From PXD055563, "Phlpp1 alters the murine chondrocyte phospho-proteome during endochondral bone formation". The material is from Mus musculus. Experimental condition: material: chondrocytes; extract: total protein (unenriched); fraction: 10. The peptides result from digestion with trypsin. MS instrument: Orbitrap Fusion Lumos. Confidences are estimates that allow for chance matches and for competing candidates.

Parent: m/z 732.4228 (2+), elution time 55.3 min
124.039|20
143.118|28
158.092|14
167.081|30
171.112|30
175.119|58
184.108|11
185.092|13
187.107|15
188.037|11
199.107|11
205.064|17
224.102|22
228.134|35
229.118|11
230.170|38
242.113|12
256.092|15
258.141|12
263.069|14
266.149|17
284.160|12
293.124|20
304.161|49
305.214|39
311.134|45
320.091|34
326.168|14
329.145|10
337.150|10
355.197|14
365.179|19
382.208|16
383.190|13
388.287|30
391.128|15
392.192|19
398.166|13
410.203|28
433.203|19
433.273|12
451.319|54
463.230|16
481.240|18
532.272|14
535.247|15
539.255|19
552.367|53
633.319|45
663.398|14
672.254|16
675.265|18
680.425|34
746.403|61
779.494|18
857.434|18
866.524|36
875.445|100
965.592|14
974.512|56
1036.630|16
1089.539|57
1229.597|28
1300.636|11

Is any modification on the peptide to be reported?
Yes, as follows: a TMTpro tag on K12.

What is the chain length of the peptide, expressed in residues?
It has 12 residues.

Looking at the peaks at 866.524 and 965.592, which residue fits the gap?
Gap: 99.068 | Match: valine (V) | Residue mass: 99.068

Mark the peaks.
y1 +K[TMTpro] = 451.319; y2 +T = 552.367; y3 +Q = 680.425; y4 +V = 779.494; y5 +S = 866.524; y6 +V = 965.592; y7 +A = 1036.630; b3 +SGP = 242.113; b4 +S = 329.145; y3-NH3 = 663.398; b3-H2O = 224.102; b4-H2O = 311.134; b5-H2O = 410.203; b6-H2O = 481.240; int(PSV-H2O) = 266.149; int(PSV) = 284.160; int(PSVA) = 355.197; tag ion = 305.214

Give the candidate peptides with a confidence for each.
SGPSVAVSVQTK[TMTpro] 98%

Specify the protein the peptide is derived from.
WW domain-binding protein 11 (Wbp11, Q923D5), residues 615 to 626.